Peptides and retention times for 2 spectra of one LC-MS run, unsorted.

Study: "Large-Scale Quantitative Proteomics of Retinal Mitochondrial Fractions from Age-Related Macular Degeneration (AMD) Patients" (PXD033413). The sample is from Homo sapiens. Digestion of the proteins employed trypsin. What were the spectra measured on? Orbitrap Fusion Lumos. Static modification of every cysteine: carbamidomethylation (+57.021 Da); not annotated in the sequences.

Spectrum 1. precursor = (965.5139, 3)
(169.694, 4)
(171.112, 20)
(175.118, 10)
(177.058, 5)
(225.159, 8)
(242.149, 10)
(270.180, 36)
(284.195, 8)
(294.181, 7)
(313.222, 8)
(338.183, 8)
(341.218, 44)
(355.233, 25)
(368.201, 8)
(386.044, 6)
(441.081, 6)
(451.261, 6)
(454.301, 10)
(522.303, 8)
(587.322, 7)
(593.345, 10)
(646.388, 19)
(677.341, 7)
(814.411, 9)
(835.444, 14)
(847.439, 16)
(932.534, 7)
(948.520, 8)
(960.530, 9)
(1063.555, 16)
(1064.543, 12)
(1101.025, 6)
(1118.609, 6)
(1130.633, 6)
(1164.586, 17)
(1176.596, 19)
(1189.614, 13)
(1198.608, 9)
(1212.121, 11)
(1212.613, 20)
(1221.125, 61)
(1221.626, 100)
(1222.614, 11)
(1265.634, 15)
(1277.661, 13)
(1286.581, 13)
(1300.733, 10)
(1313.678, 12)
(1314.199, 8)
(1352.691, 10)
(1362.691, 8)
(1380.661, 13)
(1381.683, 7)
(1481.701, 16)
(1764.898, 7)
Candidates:
1. VAVAIPNRPPDAVLTDTTS[Formyl]LNQAALYR (90%)
Annotation:
b2: 171.112
y1: 175.118
internal AVA: 242.149
b3: 270.180
internal VAI: 284.195
a4: 313.222
y2: 338.183
b4: 341.218
internal AVAI: 355.233
internal PNR: 368.201
y3: 451.261
b5: 454.301
y4: 522.303
y5: 593.345
y7: 835.444
y15(2+): 847.439
y8: 948.520
y9: 1063.555
b11: 1130.633
y10: 1164.586
y22-H2O(2+): 1212.121
y22-NH3(2+): 1212.613
y22(2+): 1221.125
y22(2+) iso1: 1221.626
y11: 1265.634
y23(2+): 1277.661
b13: 1300.733
y12-H2O: 1362.691
y12: 1380.661
y13: 1481.701
y16: 1764.898
Recorded at 108.8 min

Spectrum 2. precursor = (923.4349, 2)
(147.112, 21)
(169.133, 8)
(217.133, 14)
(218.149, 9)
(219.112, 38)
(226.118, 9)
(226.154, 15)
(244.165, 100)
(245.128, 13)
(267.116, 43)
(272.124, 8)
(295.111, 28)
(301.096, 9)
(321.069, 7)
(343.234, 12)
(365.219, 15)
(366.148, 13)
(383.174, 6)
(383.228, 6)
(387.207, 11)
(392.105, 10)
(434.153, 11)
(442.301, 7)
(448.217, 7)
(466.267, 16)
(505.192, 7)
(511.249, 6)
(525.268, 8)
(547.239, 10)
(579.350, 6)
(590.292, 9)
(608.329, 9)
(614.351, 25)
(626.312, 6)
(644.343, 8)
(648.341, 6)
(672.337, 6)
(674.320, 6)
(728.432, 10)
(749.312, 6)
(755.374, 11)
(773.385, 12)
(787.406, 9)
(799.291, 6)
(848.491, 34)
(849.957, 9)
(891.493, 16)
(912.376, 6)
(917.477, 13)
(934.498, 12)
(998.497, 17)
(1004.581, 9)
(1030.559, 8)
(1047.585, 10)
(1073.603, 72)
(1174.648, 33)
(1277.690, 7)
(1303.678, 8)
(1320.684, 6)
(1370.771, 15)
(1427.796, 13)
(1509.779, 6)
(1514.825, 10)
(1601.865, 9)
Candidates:
1. YMACCLLYR[Deamidated]GDVVPK (90%)
Annotation:
y1: 147.112
y2-H2O: 226.154
y2: 244.165
a2: 267.116
internal GDV: 272.124
b2: 295.111
y3: 343.234
b3: 366.148
internal CLL: 387.207
internal ACC: 392.105
internal CCL: 434.153
y4: 442.301
internal ACCL: 505.192
internal CCLL: 547.239
y6: 614.351
b6: 799.291
b7: 912.376
y8-NH3: 917.477
y8: 934.498
y9-NH3: 1030.559
y9: 1047.585
y11-NH3: 1303.678
y11: 1320.684
Recorded at 90.1 min